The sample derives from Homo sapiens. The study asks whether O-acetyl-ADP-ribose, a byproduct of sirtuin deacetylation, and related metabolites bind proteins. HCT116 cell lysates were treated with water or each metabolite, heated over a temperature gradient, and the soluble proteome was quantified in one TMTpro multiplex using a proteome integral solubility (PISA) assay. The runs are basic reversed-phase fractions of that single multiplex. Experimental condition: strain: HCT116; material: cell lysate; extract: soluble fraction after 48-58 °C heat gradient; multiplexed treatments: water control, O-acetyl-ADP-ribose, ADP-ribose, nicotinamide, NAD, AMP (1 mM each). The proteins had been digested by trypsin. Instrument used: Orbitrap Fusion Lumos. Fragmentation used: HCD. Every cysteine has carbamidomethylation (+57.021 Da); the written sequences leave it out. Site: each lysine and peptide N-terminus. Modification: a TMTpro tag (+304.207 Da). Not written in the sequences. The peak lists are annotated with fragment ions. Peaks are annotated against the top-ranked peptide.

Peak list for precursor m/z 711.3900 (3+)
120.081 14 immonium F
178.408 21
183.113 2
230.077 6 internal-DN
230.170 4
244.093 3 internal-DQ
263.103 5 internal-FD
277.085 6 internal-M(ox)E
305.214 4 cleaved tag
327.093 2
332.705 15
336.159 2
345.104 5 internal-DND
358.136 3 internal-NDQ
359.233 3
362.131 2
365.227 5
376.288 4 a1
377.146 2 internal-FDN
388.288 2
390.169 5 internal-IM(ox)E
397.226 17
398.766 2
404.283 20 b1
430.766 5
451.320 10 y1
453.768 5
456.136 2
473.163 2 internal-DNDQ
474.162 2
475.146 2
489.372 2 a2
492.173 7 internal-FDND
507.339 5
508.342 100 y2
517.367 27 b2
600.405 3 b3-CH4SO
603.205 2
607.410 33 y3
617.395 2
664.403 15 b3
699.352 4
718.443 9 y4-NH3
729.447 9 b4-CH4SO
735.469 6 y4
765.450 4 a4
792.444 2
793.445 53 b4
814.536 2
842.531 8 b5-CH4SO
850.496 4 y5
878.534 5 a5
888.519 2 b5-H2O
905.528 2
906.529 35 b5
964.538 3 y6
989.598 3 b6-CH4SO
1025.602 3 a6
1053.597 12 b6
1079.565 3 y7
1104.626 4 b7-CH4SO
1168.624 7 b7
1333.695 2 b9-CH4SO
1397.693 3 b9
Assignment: VIM(ox)ELFDNDQVGK
Probability correct: 99%
Calculated mass: 2131.1480 Da; Mass error: +0.1 ppm; Protein: Myoferlin (MYOF, Q9NZM1); Organism: Homo sapiens